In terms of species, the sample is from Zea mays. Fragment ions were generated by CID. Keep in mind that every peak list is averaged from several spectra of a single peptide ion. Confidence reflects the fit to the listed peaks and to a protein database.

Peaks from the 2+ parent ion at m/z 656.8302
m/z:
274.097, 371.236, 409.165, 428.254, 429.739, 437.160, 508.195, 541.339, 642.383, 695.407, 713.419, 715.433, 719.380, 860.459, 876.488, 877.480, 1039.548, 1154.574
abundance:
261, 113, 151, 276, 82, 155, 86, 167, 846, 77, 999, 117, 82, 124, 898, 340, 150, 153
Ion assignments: 713.419 [y7+], 876.488 [y8+], 642.383 [y6+], 877.480 [y8+ M+1], 428.254 [y4+], 274.097 [b3+], 541.339 [y5+], 437.160 [b4+], 1154.574 [y10+], 409.165 [a4+], 1039.548 [y9+], 371.236 [y3+], 429.739 [y8-H2O++], 695.407 [y7-H2O+]
Plausible peptides:
1) SADYYATLGVPR - confident
Elemental formula: C59H89N15O19
Calculated mass: 1311.6459 Da
Explained intensity: 92%
Bonds covered: 8 of 11